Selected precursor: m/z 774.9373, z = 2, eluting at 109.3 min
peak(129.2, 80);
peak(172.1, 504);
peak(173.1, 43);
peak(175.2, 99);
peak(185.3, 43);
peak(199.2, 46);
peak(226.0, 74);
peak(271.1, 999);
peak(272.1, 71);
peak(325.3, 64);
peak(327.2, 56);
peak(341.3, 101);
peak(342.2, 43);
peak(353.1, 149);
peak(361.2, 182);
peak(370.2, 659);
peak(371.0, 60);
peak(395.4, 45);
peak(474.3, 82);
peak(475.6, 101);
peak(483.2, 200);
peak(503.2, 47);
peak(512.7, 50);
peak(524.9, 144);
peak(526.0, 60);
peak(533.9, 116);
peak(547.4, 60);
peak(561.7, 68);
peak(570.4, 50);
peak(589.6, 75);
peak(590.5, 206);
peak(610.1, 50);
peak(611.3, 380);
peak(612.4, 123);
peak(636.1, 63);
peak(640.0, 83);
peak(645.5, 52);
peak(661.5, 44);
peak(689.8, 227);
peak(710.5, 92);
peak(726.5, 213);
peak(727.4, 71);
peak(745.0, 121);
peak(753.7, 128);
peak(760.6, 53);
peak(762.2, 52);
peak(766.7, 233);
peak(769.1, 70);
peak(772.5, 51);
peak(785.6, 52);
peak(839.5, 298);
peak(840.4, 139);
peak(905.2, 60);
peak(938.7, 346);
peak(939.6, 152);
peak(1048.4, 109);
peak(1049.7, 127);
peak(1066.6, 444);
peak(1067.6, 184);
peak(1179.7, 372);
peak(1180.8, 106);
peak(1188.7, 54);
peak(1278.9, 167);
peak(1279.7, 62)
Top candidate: [Carbamyl]-QVVLQVLDHLWR
Estimated probability: 0.90
Modifications: carbamylation on the N-terminus
Molecular formula: C71H113N21O18
Share of listed intensity explained: 73%
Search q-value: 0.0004
Source protein: Protein translocase subunit SecA (secA, B7KUB4)
Protein positions: 797-808
Neutral mass: 1547.860 Da
Assignments:
* 175.2 = y1
* 361.2 = y2
* 474.3 = y3
* 726.5 = y5
* 839.5 = y6
* 938.7 = y7
* 1066.6 = y8
* 533.9 = y8^2+
* 1179.7 = y9
* 590.5 = y9^2+
* 1278.9 = y10
* 640.0 = y10^2+
* 689.8 = y11^2+
* 172.1 = b1
* 271.1 = b2
* 370.2 = b3
* 483.2 = b4
* 710.5 = b6
* 1188.7 = b10
* 1049.7 = y8-NH3
* 524.9 = y8-H2O^2+
* 353.1 = b3-NH3
* 611.3 = y4 or b5
* 371.0 = b3 isotope
* 727.4 = y5 isotope
* 840.4 = y6 isotope
* 939.6 = y7 isotope
* 1067.6 = y8 isotope
* 1180.8 = y9 isotope

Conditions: The sample derives from Methylorubrum extorquens PA1. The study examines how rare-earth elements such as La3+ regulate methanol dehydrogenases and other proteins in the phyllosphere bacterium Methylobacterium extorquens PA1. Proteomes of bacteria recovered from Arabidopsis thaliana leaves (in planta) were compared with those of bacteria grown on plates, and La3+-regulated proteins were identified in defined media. Recorded for this sample: strain: PA1; material: bacterial cells. The proteins underwent trypsin digestion. MS2 spectra: HCD, acquired on Orbitrap Fusion. Fragment m/z values are accurate only to about 0.5.